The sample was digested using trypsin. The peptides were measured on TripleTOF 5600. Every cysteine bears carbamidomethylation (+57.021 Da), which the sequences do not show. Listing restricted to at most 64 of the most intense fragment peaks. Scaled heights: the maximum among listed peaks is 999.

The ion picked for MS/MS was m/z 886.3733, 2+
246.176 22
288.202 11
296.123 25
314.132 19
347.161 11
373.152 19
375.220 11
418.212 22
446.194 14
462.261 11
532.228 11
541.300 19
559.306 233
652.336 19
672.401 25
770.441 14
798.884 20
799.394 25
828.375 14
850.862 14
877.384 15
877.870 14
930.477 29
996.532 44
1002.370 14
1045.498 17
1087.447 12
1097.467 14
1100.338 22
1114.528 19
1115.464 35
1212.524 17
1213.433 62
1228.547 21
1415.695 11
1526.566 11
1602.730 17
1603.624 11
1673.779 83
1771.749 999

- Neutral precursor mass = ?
  Result 1770.732 Da; calc: (m/z − 1.00728) × 2.

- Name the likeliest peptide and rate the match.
  - APGGYNS[Phospho]DEEIPSEVK (prob. 99%)

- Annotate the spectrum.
  internal-PSE-H2O 296.123, internal-PSE 314.132, y3 375.220, y4 462.261, y5-H2O 541.300, y5 559.306, y6 672.401, y15++ 850.862, precursor-H2O++ 877.384, precursor-NH3++ 877.870, y8 930.477, b10-H3PO4 1002.370, y9 1045.498, b10 1100.338, y10-H3PO4 1114.528, b11-H3PO4 1115.464, y10 1212.524, b11 1213.433, y11-H3PO4 1228.547, b14 1526.566, y15-H3PO4 1602.730, y14 1603.624

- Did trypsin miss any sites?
  It has none.